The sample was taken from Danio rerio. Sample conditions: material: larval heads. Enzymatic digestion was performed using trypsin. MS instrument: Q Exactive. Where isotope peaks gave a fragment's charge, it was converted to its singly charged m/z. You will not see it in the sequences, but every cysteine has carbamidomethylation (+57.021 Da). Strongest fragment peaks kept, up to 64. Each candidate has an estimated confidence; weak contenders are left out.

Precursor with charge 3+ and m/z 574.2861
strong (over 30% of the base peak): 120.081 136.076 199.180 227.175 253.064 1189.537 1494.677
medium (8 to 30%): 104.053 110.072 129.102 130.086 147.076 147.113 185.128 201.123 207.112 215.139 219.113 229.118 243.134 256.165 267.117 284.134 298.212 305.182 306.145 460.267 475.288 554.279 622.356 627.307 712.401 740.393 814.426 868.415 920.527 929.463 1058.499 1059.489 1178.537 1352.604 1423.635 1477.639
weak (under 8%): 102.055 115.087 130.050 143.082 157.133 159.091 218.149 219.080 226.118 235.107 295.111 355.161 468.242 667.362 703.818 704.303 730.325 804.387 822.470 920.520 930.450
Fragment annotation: y1+ +Q at 147.076, y2+ +H at 284.134, y4+ +RN at 554.279, y5+ +L at 667.362, y6+ +F at 814.426, y7+ +D at 929.463, y8+ +E at 1058.499, y9+ +M at 1189.537, y10+ +Y at 1352.604, y11+ +A at 1423.635, y12+ +A at 1494.677, y13++ +L at 804.387, b2+ +IL at 227.175, b3+ +A at 298.212, y1-NH3+ at 130.050, y11-NH3++ at 703.818, y12-NH3+ at 1477.639, a2+ at 199.180, int(AA-CO) at 115.087, int(AA) at 143.082, int(LA-CO) at 157.133, int(LA) at 185.128, int(AY-CO) at 207.112, int(AY) at 235.107, int(LAA) at 256.165, int(YM-CO) at 267.117, int(YM) at 295.111, int(AAY) at 306.145, immonium E at 102.055, immonium M at 104.053, immonium H at 110.072, immonium F at 120.081, immonium Y at 136.076
ID: ILAAYMEDFLRNHQ
Reliability: 99%
Elemental formula: C77H117N21O22S
Theoretical neutral mass: 1719.8403 Da
Mass error: -2.2 ppm
Taxon: Danio rerio
Order not shown by the fragments: R11-N12